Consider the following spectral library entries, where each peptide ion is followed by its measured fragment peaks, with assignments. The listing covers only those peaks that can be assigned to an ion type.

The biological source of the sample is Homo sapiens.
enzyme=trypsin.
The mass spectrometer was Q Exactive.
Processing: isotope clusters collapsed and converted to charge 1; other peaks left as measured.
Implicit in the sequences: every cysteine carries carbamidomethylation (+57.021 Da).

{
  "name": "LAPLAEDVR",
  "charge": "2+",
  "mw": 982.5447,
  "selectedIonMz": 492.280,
  "mz_values": [70.066, 72.081, 84.045, 86.097, 102.055, 157.133, 175.118, 183.149, 185.128, 211.144, 257.160, 274.187, 282.180, 400.217, 518.256, 526.251, 589.291, 702.381, 799.422],
  "intensity_values": [1.00, 0.79, 0.07, 0.95, 0.12, 0.19, 0.03, 0.45, 0.10, 0.19, 0.02, 0.35, 0.03, 0.09, 0.03, 0.02, 0.24, 0.10, 0.03],
  "ann": ["imm P", "imm V", "imm E-H2O", "imm L/I", "imm E", "a2", "y1", "int PL-CO", "b2", "int PL", "y2-NH3", "y2", "b3", "y7^2", "y4", "int PLAED", "y5", "y6", "y7"]
}
Estimated probability: 0.99

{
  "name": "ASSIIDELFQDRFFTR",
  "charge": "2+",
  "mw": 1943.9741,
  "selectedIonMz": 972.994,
  "mz_values": [159.076, 173.128, 175.119, 201.123, 228.098, 246.108, 276.166, 331.198, 341.182, 358.158, 359.193, 423.236, 444.283, 472.272, 570.304, 698.335, 709.380, 716.349, 726.404, 811.417, 824.405, 829.429, 850.443, 952.464, 1099.533, 1116.565, 1212.623, 1229.643, 1341.655, 1358.684, 1375.679, 1456.684, 1473.725, 1569.781, 1770.870, 1786.919],
  "intensity_values": [0.01, 0.06, 0.21, 0.06, 0.17, 0.07, 0.04, 0.07, 0.15, 0.04, 0.09, 0.04, 0.02, 0.02, 0.12, 0.04, 0.05, 0.02, 0.34, 0.02, 0.02, 0.02, 0.02, 0.09, 0.17, 0.04, 0.06, 0.23, 0.06, 1.00, 0.01, 0.18, 0.01, 0.07, 0.02, 0.05],
  "ann": ["b2", "int SI-CO", "y1", "int SI", "b3-H2O", "b3", "y2", "a4", "b4-H2O", "int IDE", "b4", "y3", "a5", "b5", "y4", "b7-H2O", "y5-NH3", "b7", "y5", "b8-H2O", "y6-NH3", "b8", "y13^2", "y7-NH3", "y8-NH3", "y8", "y9-NH3", "y9", "y10-NH3", "y10", "b12", "y11-NH3", "y11", "y12-NH3", "b15", "y14"]
}
Estimated probability: 0.99